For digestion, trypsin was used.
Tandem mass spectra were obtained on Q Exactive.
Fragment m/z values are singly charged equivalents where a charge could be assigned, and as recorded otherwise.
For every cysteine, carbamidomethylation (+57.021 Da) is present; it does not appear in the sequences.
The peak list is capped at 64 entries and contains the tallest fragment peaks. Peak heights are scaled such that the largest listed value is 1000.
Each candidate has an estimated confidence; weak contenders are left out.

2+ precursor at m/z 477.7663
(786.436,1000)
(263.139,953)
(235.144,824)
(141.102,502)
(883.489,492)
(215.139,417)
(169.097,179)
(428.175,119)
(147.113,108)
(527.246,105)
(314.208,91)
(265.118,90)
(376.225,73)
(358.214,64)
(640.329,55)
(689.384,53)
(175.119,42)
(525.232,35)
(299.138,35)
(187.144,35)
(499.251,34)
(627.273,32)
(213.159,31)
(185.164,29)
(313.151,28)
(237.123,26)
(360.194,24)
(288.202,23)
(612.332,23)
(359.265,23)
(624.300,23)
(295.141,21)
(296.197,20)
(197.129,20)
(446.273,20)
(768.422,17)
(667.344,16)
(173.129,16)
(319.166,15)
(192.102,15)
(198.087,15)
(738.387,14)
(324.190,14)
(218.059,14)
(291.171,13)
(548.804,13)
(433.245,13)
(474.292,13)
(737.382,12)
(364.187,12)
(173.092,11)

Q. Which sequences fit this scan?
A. APPSQDVLK, 0.99

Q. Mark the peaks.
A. y1 +K = 147.113 | y3 +VL = 359.265 | y4 +D = 474.292 | y6 +SQ = 689.384 | y7 +P = 786.436 | y8 +P = 883.489 | b2 +AP = 169.097 | y7-H2O = 768.422 | y8-H2O^2+ = 433.245 | a2 = 141.102 | VL-CO internal = 185.164 | VL internal = 213.159 | PSQ-H2O internal = 295.141 | PSQ internal = 313.151 | PSQD internal = 428.175 | PPSQD internal = 525.232 | PSQDV internal = 527.246 | PPSQDV internal = 624.300 | PSQDVL internal = 640.329

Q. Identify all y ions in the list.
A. y1, y3, y4, y6, y7 and y8.

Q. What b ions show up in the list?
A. b2.

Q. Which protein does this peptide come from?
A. Myosin, essential light chain (mlc-3, P53014), residues 2 to 10.

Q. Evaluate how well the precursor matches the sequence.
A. The theoretical m/z is 477.7664, which gives an error of -0.2 ppm.